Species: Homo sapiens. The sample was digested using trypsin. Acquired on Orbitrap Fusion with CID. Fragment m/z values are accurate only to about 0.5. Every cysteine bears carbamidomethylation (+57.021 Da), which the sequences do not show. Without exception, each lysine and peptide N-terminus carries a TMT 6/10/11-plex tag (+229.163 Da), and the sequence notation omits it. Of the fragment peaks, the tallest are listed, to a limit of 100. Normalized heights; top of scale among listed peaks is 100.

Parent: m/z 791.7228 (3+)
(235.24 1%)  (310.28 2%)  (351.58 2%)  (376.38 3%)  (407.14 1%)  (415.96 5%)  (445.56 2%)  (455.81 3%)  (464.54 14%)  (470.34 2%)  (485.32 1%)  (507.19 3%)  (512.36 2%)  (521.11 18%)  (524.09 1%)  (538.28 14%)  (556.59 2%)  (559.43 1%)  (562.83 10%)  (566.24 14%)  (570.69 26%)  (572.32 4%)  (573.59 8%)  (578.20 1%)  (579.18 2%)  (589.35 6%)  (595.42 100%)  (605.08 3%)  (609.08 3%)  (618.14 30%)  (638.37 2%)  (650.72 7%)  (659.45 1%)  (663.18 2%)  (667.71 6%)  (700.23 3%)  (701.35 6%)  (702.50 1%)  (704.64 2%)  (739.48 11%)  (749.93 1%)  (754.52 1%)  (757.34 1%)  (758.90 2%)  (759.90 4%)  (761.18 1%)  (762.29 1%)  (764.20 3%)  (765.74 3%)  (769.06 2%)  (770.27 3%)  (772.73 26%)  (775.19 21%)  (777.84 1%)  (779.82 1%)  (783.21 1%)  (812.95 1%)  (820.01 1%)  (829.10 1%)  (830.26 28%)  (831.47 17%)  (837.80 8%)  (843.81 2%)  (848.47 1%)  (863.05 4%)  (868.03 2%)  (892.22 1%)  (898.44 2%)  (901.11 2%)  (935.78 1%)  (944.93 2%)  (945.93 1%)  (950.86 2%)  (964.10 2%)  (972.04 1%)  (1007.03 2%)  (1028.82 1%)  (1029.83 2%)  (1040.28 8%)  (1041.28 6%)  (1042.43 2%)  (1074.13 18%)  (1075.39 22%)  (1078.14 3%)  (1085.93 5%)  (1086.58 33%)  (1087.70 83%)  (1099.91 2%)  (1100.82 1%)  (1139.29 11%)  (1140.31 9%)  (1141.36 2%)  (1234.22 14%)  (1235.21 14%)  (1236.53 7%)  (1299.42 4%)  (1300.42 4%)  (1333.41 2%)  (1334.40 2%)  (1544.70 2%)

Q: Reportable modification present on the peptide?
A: The answer is no.

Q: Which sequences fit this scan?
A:
#1 SQQQEPLVCPNYQSYFR (99%)

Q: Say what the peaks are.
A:
* 570.69 = b8++
* 618.14 = y9++
* 700.23 = y5
* 772.73 = y12++
* 830.26 = b5
* 863.05 = y6
* 1040.28 = b7
* 1041.28 = b7 isotope
* 1074.13 = y8
* 1139.29 = b8
* 1140.31 = b8 isotope
* 1234.22 = y9
* 1235.21 = y9 isotope
* 1299.42 = b9
* 1300.42 = b9 isotope

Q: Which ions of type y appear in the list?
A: y5, y6, y8, y9 and y12.